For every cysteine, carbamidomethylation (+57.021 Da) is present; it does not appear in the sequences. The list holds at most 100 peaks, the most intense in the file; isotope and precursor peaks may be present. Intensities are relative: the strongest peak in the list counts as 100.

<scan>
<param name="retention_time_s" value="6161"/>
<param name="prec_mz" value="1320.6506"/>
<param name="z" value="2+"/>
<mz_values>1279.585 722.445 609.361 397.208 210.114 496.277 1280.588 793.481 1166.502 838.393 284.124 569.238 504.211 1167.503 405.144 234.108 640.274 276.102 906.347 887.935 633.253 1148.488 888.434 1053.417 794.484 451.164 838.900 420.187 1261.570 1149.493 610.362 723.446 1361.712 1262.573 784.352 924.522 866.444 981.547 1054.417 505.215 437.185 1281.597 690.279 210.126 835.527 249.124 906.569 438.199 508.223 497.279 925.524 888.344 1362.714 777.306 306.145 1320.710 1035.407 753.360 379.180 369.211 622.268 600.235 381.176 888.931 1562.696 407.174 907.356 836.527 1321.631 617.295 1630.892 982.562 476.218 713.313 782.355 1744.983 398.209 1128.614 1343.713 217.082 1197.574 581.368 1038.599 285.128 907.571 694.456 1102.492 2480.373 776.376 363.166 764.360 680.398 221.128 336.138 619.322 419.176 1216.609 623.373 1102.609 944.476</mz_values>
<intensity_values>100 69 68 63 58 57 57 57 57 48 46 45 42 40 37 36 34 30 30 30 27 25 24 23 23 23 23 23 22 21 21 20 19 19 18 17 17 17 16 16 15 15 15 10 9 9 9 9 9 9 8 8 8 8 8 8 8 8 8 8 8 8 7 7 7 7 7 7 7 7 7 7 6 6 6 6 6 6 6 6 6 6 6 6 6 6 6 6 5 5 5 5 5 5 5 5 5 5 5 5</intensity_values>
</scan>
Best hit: M(+15.99)QEVEGSEFILPADLVLLAMGFTN, 0.99
Modifications: oxidation on M1; Error: +0.1 ppm; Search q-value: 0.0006; Source protein: Glutamate synthase [NADPH] small chain (gltD, Q0K673); Position in protein: 389-412; Peptide ends: one end was not made by the enzyme; Residues the ladder does not order: M1-Q2, P12-D14, L15-V16, T23-N24
Peak labels: 1279.585 is b11; 609.361 is int PADLVL; 397.208 is int LPAD; 496.277 is int PADLV; 1280.588 is b11 isotope; 1166.502 is b10; 284.124 is int PAD; 569.238 is y5; 504.211 is b4; 1167.503 is b10 isotope; 405.144 is b3; 234.108 is y2; 640.274 is y6; 276.102 is b2; 906.347 is b8; 633.253 is b5; 1148.488 is b10-H2O; 1053.417 is b9; 420.187 is y4-H2O; 1261.570 is b11-H2O; 1149.493 is b10-H2O isotope; 610.362 is int PADLVL isotope; 1361.712 is y13; 1262.573 is b11-H2O isotope; 866.444 is y8; 1054.417 is b9 isotope; 505.215 is b4 isotope; 437.185 is int MGFT; 1281.597 is b11 2nd isotope; 690.279 is b6; 249.124 is int FT; 438.199 is y4; 497.279 is int PADLV isotope; 888.344 is b8-H2O; 1362.714 is y13 isotope; 777.306 is b7; 306.145 is int GFT; 1035.407 is b9-H2O; 753.360 is y7; 622.268 is y6-H2O; 381.176 is y3; 1562.696 is b14; 407.174 is int AMGF; 907.356 is b8 isotope; 476.218 is a4; 713.313 is b7-CH4SO; 398.209 is int LPAD isotope; 1343.713 is y13-H2O; 217.082 is y2-NH3; 285.128 is int PAD isotope; 363.166 is y3-H2O; 221.128 is int FT-CO; 336.138 is int MGF

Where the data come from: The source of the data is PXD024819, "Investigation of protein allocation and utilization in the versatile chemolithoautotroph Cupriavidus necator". The sample analysed here came from Cupriavidus necator H16. The sample: strain: H16 (DSM 428); genome: GCA_000009285.2; material: whole cells; setting: chemostat steady state; medium: minimal medium, ammonium limitation (fructose carbon source); dilution rate: 0.25 per hour. Peptides were generated by digestion with trypsin. The instrument was Q Exactive HF, and the fragmentation method was HCD.